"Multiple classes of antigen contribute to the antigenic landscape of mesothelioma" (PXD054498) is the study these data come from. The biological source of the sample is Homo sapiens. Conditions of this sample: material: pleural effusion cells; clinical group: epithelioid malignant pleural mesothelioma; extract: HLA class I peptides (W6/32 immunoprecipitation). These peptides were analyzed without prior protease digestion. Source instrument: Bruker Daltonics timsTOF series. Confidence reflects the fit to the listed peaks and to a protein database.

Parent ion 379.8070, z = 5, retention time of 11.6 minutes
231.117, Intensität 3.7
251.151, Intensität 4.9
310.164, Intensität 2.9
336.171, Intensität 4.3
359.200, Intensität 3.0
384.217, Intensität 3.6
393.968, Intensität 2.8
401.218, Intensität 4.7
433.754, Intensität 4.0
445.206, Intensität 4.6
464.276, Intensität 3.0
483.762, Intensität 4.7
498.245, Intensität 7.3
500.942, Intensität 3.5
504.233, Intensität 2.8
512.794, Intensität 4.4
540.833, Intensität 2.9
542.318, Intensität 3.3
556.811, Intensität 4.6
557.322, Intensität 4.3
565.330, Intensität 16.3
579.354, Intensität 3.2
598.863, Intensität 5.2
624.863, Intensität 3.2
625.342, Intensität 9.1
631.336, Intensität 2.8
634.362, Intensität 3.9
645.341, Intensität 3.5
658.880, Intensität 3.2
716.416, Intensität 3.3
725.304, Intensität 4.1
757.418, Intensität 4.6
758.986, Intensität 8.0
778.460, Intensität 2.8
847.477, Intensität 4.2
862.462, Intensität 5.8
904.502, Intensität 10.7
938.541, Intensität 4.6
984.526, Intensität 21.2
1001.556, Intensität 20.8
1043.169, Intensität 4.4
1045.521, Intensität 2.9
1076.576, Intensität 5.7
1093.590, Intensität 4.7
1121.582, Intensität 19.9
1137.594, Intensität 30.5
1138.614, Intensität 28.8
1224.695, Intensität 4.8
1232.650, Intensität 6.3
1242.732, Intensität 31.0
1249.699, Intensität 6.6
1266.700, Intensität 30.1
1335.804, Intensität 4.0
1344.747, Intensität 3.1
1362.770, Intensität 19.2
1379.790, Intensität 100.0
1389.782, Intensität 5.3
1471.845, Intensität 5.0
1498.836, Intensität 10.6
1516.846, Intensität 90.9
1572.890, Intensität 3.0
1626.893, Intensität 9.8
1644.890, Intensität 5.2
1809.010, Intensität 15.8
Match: SYKHLKHERLRKYH (0.90)
Mods: none; Molecular formula: C86H135N29O20; Precursor mass error: -23.8 ppm; Cleavages seen: 7 of 13; Source protein: ATP synthase F(0) complex subunit f, mitochondrial (ATP5MF, P56134); Location: 81-94; Measured neutral mass: 1893.999 Da
Ions assigned: HL internal 251.15 | b4-H2O 498.25 | y9-NH3++ 625.34 | y5 716.42 | b6 757.42 | y13++ 904.50 | y7-NH3 984.53 | y7 1001.56 | y8-NH3 1121.58 | y8 1138.61 | y9-NH3 1249.70 | y9 1266.70 | y10-NH3 1362.77 | y10 1379.79 | y11-H2O 1498.84 | y11 1516.85